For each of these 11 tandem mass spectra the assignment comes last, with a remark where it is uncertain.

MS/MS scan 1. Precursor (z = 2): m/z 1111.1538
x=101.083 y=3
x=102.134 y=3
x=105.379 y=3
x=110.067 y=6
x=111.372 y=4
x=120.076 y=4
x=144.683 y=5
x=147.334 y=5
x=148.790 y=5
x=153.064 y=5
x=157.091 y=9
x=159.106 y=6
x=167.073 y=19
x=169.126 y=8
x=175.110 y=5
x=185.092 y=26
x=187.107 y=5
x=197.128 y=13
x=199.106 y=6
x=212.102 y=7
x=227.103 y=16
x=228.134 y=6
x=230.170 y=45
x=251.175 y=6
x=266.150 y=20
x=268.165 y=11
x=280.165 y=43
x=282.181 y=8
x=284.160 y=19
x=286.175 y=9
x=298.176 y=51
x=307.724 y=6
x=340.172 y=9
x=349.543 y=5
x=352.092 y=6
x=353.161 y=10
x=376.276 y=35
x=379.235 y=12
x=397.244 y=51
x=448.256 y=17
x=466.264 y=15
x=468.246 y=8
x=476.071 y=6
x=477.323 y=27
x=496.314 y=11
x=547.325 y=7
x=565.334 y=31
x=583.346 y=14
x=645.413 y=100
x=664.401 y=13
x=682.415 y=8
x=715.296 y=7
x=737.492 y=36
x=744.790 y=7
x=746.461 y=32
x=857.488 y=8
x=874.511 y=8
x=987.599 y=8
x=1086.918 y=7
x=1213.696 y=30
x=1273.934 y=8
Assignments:
- 376.276: y_1 +K(tmt)
- 477.323: y_2 +T
- 645.413: y_4 +PA
- 746.461: y_5 +T
- 874.511: y_6 +Q
- 987.599: y_7 +L
- 1213.696: y_9 +PE
- 197.128: b_2 +VP
- 284.160: b_3 +S
- 397.244: b_4 +L
- 496.314: b_5 +V
- 583.346: b_6 +S
- 682.415: b_7 +V
- 857.488: y_6-NH3
- 266.150: b_3-H2O
- 379.235: b_4-H2O
- 565.334: b_6-H2O
- 664.401: b_7-H2O
- 185.092: PS internal
- 187.107: VS internal
- 199.106: TP internal
- 212.102: NP internal
- 227.103: PE internal
- 228.134: IN internal
- 268.165: VSV-H2O internal
- 280.165: PSL-H2O internal
- 286.175: VSV internal
- 298.176: PSL internal
- 468.246: PELQ internal
- 230.170: cleaved tag
Possible identities: {"VPSLVSVVINPELQTPATK(tmt)": "99%"}
Error: -0.1 ppm | Share of listed intensity explained: 73% | Observed mass: 2220.293 Da

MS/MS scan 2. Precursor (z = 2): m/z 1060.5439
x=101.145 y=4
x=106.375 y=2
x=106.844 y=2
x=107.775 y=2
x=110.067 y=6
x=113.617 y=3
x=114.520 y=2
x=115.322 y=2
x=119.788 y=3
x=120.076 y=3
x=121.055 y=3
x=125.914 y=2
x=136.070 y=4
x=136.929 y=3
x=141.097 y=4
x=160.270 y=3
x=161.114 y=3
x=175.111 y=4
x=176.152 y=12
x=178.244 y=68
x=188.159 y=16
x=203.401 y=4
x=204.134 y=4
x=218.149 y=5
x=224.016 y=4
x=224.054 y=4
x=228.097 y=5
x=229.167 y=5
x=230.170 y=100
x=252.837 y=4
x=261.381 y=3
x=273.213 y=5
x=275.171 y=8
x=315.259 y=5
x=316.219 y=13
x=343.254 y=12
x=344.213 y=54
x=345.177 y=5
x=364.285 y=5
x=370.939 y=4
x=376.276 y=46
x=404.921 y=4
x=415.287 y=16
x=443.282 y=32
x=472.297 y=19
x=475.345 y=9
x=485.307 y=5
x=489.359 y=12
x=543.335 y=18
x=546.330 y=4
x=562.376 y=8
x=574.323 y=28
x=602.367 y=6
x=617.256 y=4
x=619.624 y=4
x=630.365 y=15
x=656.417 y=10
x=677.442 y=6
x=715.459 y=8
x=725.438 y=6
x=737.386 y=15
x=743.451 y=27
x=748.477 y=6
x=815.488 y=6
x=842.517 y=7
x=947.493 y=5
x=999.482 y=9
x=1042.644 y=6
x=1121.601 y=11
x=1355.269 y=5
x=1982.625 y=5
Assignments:
- 376.276: y_1 +K(tmt)
- 489.359: y_2 +I
- 677.442: y_4 +ST
- 748.477: y_5 +A
- 1121.601: y_9
- 344.213: b_1 +(tmt)-N
- 443.282: b_2 +V
- 574.323: b_3 +M
- 737.386: b_4 +Y
- 999.482: b_6 +FN(deam)
- 316.219: a_1
- 415.287: a_2
- 546.330: a_3
- 230.170: cleaved tag
Possible identities: {"(tmt)-NVMYFN(deam)GNSDASTIK(tmt)": "90%"}
Error: +3.3 ppm | Share of listed intensity explained: 46% | Observed mass: 2119.073 Da

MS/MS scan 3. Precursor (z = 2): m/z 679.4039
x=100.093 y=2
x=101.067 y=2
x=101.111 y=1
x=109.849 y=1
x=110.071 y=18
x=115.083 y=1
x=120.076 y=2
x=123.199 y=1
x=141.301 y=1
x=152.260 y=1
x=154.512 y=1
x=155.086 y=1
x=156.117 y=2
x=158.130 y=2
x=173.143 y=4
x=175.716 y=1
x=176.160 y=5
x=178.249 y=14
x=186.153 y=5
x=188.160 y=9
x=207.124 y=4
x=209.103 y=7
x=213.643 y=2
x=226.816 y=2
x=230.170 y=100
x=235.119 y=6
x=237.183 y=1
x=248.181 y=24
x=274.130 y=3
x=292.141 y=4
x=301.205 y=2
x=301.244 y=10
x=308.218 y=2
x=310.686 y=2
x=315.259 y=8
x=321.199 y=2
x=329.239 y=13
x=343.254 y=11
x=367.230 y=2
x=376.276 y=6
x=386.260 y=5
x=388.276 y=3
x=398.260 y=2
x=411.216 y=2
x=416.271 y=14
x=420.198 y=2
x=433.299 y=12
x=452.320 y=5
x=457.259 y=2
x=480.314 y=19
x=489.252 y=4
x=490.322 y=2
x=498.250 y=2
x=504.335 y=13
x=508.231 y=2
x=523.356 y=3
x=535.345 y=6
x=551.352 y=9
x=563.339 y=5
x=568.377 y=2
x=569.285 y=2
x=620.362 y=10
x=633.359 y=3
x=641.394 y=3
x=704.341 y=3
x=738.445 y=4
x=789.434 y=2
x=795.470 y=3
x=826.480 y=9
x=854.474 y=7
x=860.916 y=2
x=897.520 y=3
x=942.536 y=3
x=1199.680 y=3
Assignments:
- 376.276: y_1 +K(tmt)
- 433.299: y_2 +G
- 504.335: y_3 +A
- 641.394: y_4 +H
- 321.199: y_4 2+
- 738.445: y_5 +P
- 795.470: y_6 +G
- 942.536: y_7 +F
- 329.239: b_1 +(tmt)-V
- 416.271: b_2 +S
- 563.339: b_3 +F
- 620.362: b_4 +G
- 854.474: b_6 +PH
- 398.260: b_2-H2O
- 301.244: a_1
- 388.276: a_2
- 535.345: a_3
- 826.480: a_6
- 292.141: GPH internal
- 110.071: imm(H)
- 230.170: cleaved tag
Possible identities: {"(tmt)-VSFGPHAGK(tmt)": "99%"}
Error: +0.9 ppm | Share of listed intensity explained: 54% | Observed mass: 1356.793 Da

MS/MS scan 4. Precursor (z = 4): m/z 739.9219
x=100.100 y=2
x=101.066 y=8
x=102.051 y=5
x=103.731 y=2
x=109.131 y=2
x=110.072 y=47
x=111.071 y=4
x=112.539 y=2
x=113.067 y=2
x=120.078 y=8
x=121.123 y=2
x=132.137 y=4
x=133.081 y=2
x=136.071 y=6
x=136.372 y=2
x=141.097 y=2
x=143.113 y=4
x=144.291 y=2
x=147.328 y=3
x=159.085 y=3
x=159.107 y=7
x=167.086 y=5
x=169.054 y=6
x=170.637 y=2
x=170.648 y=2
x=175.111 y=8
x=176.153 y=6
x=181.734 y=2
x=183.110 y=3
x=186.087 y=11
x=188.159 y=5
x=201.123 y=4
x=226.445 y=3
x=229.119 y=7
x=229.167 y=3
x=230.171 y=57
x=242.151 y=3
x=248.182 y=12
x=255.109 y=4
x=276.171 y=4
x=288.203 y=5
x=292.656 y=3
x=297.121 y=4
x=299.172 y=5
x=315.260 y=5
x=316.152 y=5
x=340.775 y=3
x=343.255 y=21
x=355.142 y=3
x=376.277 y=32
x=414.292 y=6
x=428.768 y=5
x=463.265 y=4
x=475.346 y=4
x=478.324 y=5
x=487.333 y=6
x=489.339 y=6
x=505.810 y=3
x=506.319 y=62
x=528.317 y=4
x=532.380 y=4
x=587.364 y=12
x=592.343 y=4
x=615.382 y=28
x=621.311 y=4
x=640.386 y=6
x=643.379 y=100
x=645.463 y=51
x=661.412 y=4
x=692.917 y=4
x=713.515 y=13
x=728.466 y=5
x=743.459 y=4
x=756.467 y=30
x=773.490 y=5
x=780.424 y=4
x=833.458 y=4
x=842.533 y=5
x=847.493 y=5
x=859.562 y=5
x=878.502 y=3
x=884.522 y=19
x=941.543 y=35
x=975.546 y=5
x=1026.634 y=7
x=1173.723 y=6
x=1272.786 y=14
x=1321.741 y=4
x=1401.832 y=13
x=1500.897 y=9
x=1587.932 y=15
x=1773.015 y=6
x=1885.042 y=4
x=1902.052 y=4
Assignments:
- 376.277: y_1 +K(tmt)
- 532.380: y_2 +R
- 645.463: y_3 +I
- 859.562: y_5 +VD
- 1173.723: y_8 +SNI
- 587.364: y_8 2+
- 1272.786: y_9 +V
- 1401.832: y_10 +E
- 1500.897: y_11 +V
- 1587.932: y_12 +S
- 1773.015: y_14 +GQ
- 1902.052: y_15 +E
- 343.255: b_1 +(tmt)-L
- 506.319: b_2 +Y
- 643.379: b_3 +H
- 756.467: b_4 +I
- 884.522: b_5 +Q
- 941.543: b_6 +G
- 592.343: b_8 2+ +IE
- 743.459: y_4-NH3
- 842.533: y_5-NH3
- 878.502: y_14-NH3 2+
- 1885.042: y_15-NH3
- 315.260: a_1
- 478.324: a_2
- 615.382: a_3
- 728.466: a_4
- 186.087: QG internal
- 201.123: VE-CO internal
- 229.119: VE internal
- 242.151: IQ internal
- 299.172: IQG internal
- 316.152: SVE internal
- 110.072: imm(H)
- 230.171: cleaved tag
Possible identities: {"(tmt)-LYHIQGIEGQSVEVSNIVDIRK(tmt) picked at isotope +1": "99%"}
Share of listed intensity explained: 71% | Observed mass: 2955.658 Da (M+1 peak)

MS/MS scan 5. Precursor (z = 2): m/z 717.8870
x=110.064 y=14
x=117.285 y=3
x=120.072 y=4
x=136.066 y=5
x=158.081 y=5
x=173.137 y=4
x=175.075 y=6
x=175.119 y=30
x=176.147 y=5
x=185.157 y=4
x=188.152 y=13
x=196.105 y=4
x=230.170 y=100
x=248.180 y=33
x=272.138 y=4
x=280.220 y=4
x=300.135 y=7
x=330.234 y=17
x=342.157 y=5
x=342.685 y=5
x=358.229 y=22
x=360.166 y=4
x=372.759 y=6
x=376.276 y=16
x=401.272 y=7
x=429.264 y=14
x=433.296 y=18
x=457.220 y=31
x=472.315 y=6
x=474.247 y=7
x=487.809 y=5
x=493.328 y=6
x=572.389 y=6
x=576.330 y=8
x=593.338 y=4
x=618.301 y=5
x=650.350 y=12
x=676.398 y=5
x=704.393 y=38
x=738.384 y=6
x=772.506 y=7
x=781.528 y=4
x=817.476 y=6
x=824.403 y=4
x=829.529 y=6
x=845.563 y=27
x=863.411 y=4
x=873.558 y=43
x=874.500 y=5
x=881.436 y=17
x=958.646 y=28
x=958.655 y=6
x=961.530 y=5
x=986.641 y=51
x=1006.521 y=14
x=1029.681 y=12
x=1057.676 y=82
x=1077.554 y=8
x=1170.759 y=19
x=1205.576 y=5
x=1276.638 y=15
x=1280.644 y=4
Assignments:
- 175.119: y_1 +R
- 474.247: y_3 +PW(ox)
- 618.301: y_5 +GS
- 1006.521: y_8 +FQI
- 1077.554: y_9 +A
- 358.229: b_1 +(tmt)-Q
- 429.264: b_2 +A
- 576.330: b_3 +F
- 704.393: b_4 +Q
- 817.476: b_5 +I
- 874.500: b_6 +G
- 961.530: b_7 +S
- 360.166: y_2-NH3
- 457.220: y_3-NH3
- 330.234: a_1
- 401.272: a_2
- 676.398: a_4
- 230.170: cleaved tag
Possible identities: {"(tmt)-QAFQIGSPW(ox)R": "75%"}
Observed mass: 1433.759 Da

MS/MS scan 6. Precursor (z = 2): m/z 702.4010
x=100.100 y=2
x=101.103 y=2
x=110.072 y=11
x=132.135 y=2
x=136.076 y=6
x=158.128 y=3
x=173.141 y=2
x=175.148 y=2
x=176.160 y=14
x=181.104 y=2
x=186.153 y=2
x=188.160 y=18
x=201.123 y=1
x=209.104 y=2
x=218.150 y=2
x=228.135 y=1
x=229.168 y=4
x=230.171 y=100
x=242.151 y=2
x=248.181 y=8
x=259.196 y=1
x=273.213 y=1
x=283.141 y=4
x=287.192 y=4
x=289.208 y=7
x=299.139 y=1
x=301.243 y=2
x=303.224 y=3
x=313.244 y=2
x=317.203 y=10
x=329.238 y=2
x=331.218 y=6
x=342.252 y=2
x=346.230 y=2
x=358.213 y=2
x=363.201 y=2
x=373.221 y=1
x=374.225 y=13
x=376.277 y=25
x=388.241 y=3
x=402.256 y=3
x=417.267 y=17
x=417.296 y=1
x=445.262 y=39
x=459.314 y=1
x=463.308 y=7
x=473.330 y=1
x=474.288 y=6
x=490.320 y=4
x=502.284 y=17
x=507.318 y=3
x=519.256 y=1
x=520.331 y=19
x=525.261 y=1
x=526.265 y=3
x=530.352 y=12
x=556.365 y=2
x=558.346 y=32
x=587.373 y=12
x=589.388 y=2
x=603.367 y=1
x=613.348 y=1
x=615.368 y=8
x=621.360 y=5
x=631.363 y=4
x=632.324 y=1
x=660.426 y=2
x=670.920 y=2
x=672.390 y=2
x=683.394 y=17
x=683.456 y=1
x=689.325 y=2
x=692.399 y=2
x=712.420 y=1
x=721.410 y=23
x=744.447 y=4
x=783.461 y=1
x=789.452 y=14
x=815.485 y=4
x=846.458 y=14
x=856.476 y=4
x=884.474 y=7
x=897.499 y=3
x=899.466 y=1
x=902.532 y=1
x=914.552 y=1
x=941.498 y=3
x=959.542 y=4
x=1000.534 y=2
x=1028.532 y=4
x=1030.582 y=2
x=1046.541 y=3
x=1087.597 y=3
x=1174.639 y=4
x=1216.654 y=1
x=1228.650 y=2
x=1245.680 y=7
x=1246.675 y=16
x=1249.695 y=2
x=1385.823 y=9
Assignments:
- 376.277: y_1 +K(tmt)
- 463.308: y_2 +S
- 520.331: y_3 +G
- 683.394: y_4 +Y
- 846.458: y_5 +Y
- 959.542: y_6 +L
- 1030.582: y_7 +A
- 1087.597: y_8 +G
- 317.203: b_1 +(tmt)-S
- 374.225: b_2 +G
- 445.262: b_3 +A
- 558.346: b_4 +L
- 721.410: b_5 +Y
- 884.474: b_6 +Y
- 941.498: b_7 +G
- 1028.532: b_8 +S
- 289.208: a_1
- 346.230: a_2
- 417.267: a_3
- 530.352: a_4
- 856.476: a_6
- 1000.534: a_8
- 242.151: GAL internal
- 136.076: imm(Y)
- 230.171: cleaved tag
Possible identities: {"(tmt)-SGALYYGSK(tmt)": "99%"}
Error: +0.9 ppm | Share of listed intensity explained: 57% | Observed mass: 1402.787 Da

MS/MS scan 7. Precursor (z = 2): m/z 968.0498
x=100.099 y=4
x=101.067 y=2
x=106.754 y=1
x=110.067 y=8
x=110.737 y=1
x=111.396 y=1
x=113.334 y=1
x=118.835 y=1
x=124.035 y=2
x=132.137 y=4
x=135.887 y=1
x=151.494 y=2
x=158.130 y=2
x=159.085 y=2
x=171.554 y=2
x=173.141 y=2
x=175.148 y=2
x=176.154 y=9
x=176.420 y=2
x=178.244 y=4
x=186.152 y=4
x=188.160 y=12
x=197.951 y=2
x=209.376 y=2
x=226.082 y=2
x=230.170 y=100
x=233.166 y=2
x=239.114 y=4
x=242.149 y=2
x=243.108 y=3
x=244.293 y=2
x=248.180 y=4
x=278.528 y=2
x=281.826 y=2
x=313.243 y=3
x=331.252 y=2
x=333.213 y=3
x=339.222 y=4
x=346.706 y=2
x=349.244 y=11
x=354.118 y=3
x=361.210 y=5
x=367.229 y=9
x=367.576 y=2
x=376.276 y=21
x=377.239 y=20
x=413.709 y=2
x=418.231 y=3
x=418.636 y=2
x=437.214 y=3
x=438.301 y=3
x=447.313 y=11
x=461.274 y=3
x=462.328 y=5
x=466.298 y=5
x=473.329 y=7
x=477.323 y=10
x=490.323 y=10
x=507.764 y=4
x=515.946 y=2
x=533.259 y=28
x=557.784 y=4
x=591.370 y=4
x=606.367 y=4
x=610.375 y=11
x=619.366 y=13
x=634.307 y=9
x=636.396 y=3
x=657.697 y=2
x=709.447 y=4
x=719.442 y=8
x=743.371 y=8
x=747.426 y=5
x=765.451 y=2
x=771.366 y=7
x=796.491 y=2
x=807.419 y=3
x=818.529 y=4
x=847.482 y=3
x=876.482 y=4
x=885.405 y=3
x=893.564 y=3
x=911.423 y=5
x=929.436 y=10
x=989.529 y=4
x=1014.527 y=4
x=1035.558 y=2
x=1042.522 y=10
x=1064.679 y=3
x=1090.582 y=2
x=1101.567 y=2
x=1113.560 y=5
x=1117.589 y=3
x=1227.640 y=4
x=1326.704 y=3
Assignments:
- 376.276: y_1 +K(tmt)
- 477.323: y_2 +T
- 606.367: y_3 +Q(deam)
- 377.239: b_1 +(tmt)-F
- 490.323: b_2 +L
- 619.366: b_3 +E
- 747.426: b_4 +Q
- 989.529: b_6 +QN
- 1117.589: b_7 +Q
- 349.244: a_1
- 462.328: a_2
- 591.370: a_3
- 230.170: cleaved tag
Possible identities: {"(tmt)-FLEQQNQVLQ(deam)TK(tmt)": "80%", "(tmt)-FLEQQNQVLETK(tmt)": "20%"}
The evidence is split between these peptides.
Observed mass: 1934.085 Da

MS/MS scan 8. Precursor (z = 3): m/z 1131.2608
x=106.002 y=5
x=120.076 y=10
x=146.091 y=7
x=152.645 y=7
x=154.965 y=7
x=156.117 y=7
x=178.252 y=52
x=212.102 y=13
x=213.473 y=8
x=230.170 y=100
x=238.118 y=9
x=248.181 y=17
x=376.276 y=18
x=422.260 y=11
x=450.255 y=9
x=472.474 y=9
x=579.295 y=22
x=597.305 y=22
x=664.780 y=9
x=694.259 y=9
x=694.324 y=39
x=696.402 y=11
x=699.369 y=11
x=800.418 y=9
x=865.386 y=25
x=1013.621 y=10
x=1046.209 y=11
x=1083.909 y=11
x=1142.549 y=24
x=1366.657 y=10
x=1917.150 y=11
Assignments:
- 376.276: y_1 +K(tmt)
- 699.369: y_3 +C(cam)Y
- 800.418: y_4 +T
- 1142.549: y_7 +PNM
- 450.255: b_2 +(tmt)-GY
- 579.295: b_3 +E
- 694.324: b_4 +N(deam)
- 865.386: b_6 +GN
- 1366.657: b_11
- 422.260: a_2
- 230.170: cleaved tag
Possible identities: {"(tmt)-GYEN(deam)GNFVGPTIISNVK(tmt)PNMTC(cam)YK(tmt)": "90%"}
Error: +1.3 ppm | Share of listed intensity explained: 53% | Observed mass: 3390.761 Da

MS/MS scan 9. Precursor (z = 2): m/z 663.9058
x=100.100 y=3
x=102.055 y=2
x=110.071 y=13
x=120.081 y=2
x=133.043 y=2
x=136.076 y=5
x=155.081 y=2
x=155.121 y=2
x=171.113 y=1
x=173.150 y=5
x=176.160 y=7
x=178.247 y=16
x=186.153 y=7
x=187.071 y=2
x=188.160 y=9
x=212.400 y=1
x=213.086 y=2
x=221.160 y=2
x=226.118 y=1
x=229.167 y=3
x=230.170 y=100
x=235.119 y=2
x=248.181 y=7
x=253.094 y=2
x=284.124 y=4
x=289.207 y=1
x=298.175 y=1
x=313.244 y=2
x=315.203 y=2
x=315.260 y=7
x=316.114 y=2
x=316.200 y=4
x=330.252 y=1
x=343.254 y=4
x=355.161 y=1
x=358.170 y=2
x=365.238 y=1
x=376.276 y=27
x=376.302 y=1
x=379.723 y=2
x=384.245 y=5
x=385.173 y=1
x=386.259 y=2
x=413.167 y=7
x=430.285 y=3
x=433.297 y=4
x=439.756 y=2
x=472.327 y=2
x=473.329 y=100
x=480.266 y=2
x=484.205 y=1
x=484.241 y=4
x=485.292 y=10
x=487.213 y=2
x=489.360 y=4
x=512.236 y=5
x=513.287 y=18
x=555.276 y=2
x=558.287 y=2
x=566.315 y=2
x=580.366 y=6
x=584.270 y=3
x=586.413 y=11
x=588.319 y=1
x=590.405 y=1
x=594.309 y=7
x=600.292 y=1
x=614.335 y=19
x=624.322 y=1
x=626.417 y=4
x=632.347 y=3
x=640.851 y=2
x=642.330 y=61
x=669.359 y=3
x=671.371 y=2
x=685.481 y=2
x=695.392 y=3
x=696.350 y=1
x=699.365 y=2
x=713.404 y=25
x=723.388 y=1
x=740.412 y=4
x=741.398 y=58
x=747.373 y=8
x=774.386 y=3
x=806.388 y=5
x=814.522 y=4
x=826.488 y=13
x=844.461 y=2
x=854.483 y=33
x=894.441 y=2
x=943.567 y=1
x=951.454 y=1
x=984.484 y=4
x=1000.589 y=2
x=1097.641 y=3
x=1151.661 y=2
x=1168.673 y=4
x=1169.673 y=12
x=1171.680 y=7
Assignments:
- 376.276: y_1 +K(tmt)
- 473.329: y_2 +P
- 586.413: y_3 +I
- 685.481: y_4 +V
- 814.522: y_5 +E
- 943.567: y_6 +E
- 1000.589: y_7 +G
- 384.245: b_2 +(tmt)-PG
- 513.287: b_3 +E
- 642.330: b_4 +E
- 741.398: b_5 +V
- 854.483: b_6 +I
- 624.322: b_4-H2O
- 723.388: b_5-H2O
- 485.292: a_3
- 614.335: a_4
- 713.404: a_5
- 826.488: a_6
- 187.071: GE internal
- 316.114: GEE internal
- 102.055: imm(E)
- 230.170: cleaved tag
Possible identities: {"(tmt)-PGEEVIPK(tmt)": "99%"}
Error: +0.8 ppm | Share of listed intensity explained: 65% | Observed mass: 1325.797 Da

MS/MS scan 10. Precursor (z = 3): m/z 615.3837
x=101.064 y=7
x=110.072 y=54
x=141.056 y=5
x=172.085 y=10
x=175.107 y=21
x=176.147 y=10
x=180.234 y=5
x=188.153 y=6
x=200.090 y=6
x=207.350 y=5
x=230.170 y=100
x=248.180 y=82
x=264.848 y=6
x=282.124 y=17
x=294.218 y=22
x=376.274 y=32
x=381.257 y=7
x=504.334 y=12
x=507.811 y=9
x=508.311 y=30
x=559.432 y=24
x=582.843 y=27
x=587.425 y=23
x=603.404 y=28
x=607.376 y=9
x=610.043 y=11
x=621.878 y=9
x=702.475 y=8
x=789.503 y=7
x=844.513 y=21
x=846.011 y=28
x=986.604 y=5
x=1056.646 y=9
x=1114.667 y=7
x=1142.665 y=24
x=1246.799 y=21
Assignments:
- 376.274: y_1 +K(tmt)
- 504.334: y_2 +Q
- 603.404: y_3 +V
- 702.475: y_4 +V
- 587.425: b_1 +(tmt)-K(tmt)
- 294.218: b_1 2+
- 789.503: b_2 +W(ox)
- 507.811: b_4 2+ +PQ
- 1142.665: b_5 +Q
- 559.432: a_1
- 230.170: cleaved tag
Possible identities: {"(tmt)-K(tmt)W(ox)PQQVVQK(tmt)": "75%"}
Observed mass: 1843.129 Da

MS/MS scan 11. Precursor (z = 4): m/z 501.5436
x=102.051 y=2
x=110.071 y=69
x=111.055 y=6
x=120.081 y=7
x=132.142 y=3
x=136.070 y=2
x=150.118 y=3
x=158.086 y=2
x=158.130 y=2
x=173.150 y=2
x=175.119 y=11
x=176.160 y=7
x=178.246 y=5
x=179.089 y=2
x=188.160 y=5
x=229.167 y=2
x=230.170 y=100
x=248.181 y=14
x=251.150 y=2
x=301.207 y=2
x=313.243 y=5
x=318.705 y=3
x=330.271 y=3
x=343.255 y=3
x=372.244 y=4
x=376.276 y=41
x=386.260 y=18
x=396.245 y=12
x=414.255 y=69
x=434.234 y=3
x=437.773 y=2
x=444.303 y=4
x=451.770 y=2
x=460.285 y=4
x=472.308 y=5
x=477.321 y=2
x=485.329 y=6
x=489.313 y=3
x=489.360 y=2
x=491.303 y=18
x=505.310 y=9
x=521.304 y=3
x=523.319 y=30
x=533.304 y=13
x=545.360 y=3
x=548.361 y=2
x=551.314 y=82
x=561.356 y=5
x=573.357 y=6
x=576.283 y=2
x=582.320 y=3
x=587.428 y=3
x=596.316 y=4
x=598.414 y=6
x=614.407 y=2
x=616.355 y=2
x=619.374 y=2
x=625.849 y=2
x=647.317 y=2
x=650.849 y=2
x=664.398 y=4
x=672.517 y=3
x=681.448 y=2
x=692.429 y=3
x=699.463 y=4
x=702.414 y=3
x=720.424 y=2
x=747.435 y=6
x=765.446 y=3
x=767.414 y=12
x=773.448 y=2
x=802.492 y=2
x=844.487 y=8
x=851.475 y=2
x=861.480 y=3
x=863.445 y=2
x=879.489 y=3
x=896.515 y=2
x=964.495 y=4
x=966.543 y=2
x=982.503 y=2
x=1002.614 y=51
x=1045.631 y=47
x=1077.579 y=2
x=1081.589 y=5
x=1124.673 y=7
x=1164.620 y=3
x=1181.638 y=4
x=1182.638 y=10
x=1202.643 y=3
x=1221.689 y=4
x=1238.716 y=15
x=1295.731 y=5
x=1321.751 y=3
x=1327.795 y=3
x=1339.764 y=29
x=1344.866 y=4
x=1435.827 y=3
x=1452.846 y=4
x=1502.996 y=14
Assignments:
- 376.276: y_1 +K(tmt)
- 491.303: y_2 +D
- 767.414: y_4 +FE
- 1124.673: y_5 +K(tmt)
- 1238.716: y_6 +N
- 1339.764: y_7 +T
- 1452.846: y_8 +L
- 414.255: b_2 +(tmt)-PS
- 551.314: b_3 +H
- 664.398: b_4 +L
- 765.446: b_5 +T
- 879.489: b_6 +N
- 1221.689: y_6-NH3
- 1321.751: y_7-H2O
- 1435.827: y_8-NH3
- 396.245: b_2-H2O
- 533.304: b_3-H2O
- 747.435: b_5-H2O
- 861.480: b_6-H2O
- 386.260: a_2
- 523.319: a_3
- 251.150: HL internal
- 472.308: NK(tmt) internal
- 573.357: TNK(tmt) internal
- 619.374: NK(tmt)F internal
- 720.424: TNK(tmt)F internal
- 110.071: imm(H)
- 120.081: imm(F)
- 230.170: cleaved tag
Possible identities: {"(tmt)-PSHLTNK(tmt)FEDK(tmt)": "99%"}
Error: -0.2 ppm | Share of listed intensity explained: 61% | Observed mass: 2002.145 Da

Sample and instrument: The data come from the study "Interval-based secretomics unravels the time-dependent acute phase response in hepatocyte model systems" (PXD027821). Species of origin: Homo sapiens. Secretomes dried, processed by SP3, digested with trypsin/LysC, TMT-labelled, pooled, high-pH reversed-phase fractionated into 8 fractions; nanoLC C18 50 cm, DDA on Q Exactive Plus or Orbitrap Fusion Lumos. The protein sample was treated with trypsin for digestion.